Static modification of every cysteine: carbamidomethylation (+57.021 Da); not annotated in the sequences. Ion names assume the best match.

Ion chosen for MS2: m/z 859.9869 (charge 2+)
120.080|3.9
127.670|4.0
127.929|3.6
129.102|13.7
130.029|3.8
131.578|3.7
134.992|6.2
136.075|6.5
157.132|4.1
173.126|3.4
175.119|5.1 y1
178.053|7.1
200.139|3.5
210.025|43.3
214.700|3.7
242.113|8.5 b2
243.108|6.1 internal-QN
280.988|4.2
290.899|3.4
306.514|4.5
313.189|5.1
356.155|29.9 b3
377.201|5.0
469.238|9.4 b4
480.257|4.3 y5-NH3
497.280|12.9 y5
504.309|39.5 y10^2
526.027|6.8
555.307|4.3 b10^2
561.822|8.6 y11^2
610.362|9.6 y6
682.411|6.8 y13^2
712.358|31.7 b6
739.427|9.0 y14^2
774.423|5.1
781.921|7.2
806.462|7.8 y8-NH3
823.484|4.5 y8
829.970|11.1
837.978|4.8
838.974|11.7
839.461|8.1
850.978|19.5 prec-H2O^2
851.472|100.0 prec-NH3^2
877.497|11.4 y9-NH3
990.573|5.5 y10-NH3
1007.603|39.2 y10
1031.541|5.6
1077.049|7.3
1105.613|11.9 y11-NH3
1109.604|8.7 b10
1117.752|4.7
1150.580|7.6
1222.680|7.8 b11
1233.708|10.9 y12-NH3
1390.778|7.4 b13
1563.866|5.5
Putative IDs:
1) (+42.01)-AQNLKDLAGRLPAGPR (99%)
Mods: acetylation on the N-terminus
Precursor mass error: +0.3 ppm
Backbone bonds with an ion: 10 of 15
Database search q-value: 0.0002
Precursor neutral mass: 1717.959 Da
Residues whose order the peaks leave open: A1-Q2, L7-A8, G9-R10, P12-A13, G14-P15

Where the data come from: Species in the dataset: Homo sapiens and Mus musculus. The sample was digested using trypsin. Instrument used: Q Exactive.